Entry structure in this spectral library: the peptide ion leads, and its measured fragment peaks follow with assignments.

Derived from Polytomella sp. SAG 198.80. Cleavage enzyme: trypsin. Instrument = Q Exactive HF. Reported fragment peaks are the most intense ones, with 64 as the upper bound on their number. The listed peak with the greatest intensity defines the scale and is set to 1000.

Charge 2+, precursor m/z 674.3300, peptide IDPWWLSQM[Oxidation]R
120.081/76
147.113/29
159.092/53 imm W
171.149/30
173.129/32
175.119/65 y1
201.123/34 a2
244.092/47
256.145/85
284.139/125
316.163/28
372.175/29
386.215/45 y3-CH4SO
397.218/29
400.224/82
432.261/52
453.216/46
470.220/63
473.242/99 y4-CH4SO
502.228/36
511.744/40 y7(2+)
517.258/45
537.245/156 y4
542.310/29
545.345/47
574.331/195
586.330/253 y5-CH4SO
620.304/27
626.316/30
644.323/25
650.328/255 y5
656.320/49
685.364/39
689.366/117
698.329/34 b5
702.391/174
710.412/40
716.360/29
739.415/46
747.396/89
755.385/39
772.409/904 y6-CH4SO
782.418/56
799.442/1000
802.458/61
811.428/65 b6
817.475/458
830.457/39
836.406/567 y6
873.456/82
878.439/125
896.447/44
923.429/65
928.507/57
938.470/47
946.505/158
958.481/395 y7-CH4SO
975.467/53
992.484/141
1022.482/207 y7
1033.542/472
1055.545/473 y8-CH4SO
1119.529/177 y8
1145.611/375
Confidence: 99%

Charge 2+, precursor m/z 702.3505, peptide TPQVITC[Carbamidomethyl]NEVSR
101.072/12 imm Q
110.072/16
129.103/22
147.113/10
171.113/17 a2
175.119/29 y1
200.140/11
215.138/13 IT internal
216.098/15
226.119/43 PQ internal
309.156/14 b3-H2O
325.189/38 PQV internal
327.165/35 b3
398.241/15 a4
408.229/10 b4-H2O
413.173/13
426.235/46 b4
434.219/14
491.248/20
587.298/21
594.297/23 y10-H2O(2+)
604.305/42 y5
611.293/13
621.317/13
630.301/20
643.323/15
647.327/41
669.835/40
673.363/105
677.309/18
685.335/38
689.394/20
718.373/27
741.318/64
749.789/17
760.358/119
764.335/149 y6
788.458/39
821.356/23
832.492/22
847.447/202
859.412/86
865.384/657 y7
911.378/80
929.396/118
958.476/48
960.474/65
978.467/1000 y8
1077.535/669 y9
1111.500/217
1129.515/50
1151.531/75
1188.563/145 y10-NH3
1205.589/342 y10
Confidence: 99%

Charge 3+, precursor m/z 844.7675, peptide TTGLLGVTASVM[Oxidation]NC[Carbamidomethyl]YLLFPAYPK
110.072/11
120.081/60 imm F
129.102/18 y1-H2O
130.086/11 y1-NH3
136.075/35 imm Y
147.113/22 y1
159.087/39
169.097/30 PA internal
173.128/11 VT-CO internal
175.120/29
186.124/10
187.144/14
197.128/11
198.088/13
201.123/21 VT internal
203.102/17 b2
215.139/12
217.134/17
223.541/12
227.175/16 LL internal
228.134/18
233.165/18 LF-CO internal
235.109/19 AY internal
242.113/39 b3-H2O
244.165/129 y2
260.123/25 b3
261.159/29 LF internal
268.167/23
272.162/21 TGL internal
273.159/20
284.195/16 GLL internal
318.180/70
327.201/37
332.159/44 PAY internal
341.181/29
345.213/64 a4
373.209/46 b4
407.229/80 y3
436.225/42
457.236/36
486.287/41 b5
557.326/49
575.318/623 y5
585.281/64
642.366/94
663.347/65
674.365/70
698.370/125
722.385/390 y6
824.397/90
835.460/183 y7
871.471/110
913.840/116
917.470/158
939.466/1000
948.545/253 y8
991.509/199
Confidence: 99%

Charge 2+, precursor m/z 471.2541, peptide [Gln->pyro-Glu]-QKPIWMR
120.081/24
129.102/89
136.076/12
175.119/49 y1
183.149/51 PI-CO internal
186.123/15
210.025/56
211.144/17 PI internal
212.040/16
219.148/11
222.123/23 b2-H2O
240.134/55 b2
245.128/10
266.665/13
285.039/10
289.132/12 y2-NH3
306.159/39 y2
337.188/15 b3
351.690/59 y5(2+)
379.624/21
393.622/11
397.224/28 PIW internal
400.229/16
418.240/11
422.274/20
435.270/15
453.342/16
475.213/32 y3-NH3
492.238/422 y3
508.274/27
515.296/35
528.260/18 PIWM internal
532.322/263
605.321/272 y4
641.377/50
685.350/49 y5-NH3
702.373/1000 y5
717.376/28
734.396/125
Confidence: 99%

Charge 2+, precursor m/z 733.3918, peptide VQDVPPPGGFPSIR
129.102/14
175.118/22 y1
185.164/31
201.122/31 SI internal
213.159/30
228.133/29 b2
229.116/20
244.091/14 QD internal
284.195/22
343.159/158 b3
415.727/46 y8(2+)
440.214/17 QDVP internal
442.233/11
456.239/30
458.244/12
464.254/142 y9(2+)
472.286/18 y4
512.779/48 y10(2+)
521.289/16
547.300/16
559.353/13
576.277/11
620.292/13
662.322/15
674.347/43
703.319/14
703.673/14
712.336/17
714.357/22
745.378/51
776.404/84
830.448/197 y8
871.455/39
885.477/31
892.438/24
906.438/102
908.447/312
915.481/174
927.504/156 y9
933.449/24
958.442/25
968.511/44
989.478/30
991.493/47
1007.516/323
1024.552/1000 y10
1052.521/63
1079.540/170
1109.544/36
1120.587/57
1238.640/70 y12
Confidence: 99%

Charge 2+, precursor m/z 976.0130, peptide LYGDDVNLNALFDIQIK
136.076/72 imm Y
228.134/28 NL internal
242.150/28 IQ internal
249.160/165 a2
260.197/35 y2
277.154/57 b2
288.081/48 GDD internal
299.171/38 LNA internal
329.145/32 DVN internal
336.119/48 YGD internal
341.146/28
357.178/32 DIQ internal
359.157/37
370.246/63 y3-H2O
371.229/96 y3-NH3
376.186/58 LFD internal
387.152/28 GDDV internal
388.255/84 y3
413.215/53 NLNA internal
447.225/30 ALFD internal
449.202/36 b4
451.145/164 YGDD internal
484.169/31
501.340/230 y4
504.239/68
509.276/29
518.222/83
522.222/76
546.217/41 b5-H2O
550.212/58
561.264/31
564.228/70 b5
614.280/49
616.365/233 y5
618.275/35
635.300/50
647.225/31
657.327/47
674.346/96
688.355/30
714.307/40
730.408/44
732.311/30
740.395/33
742.326/31
760.317/92 b7-NH3
763.432/401 y6
771.363/60
777.344/62 b7
782.342/61
788.391/69
799.366/33
802.402/50
848.428/37
876.520/335 y7
890.414/60 b8
947.554/383 y8
1029.542/65
1044.567/128 y9-NH3
1061.599/834 y9
1075.502/69 b10
1098.565/70
1174.685/399 y10
1288.724/1000 y11
Confidence: 99%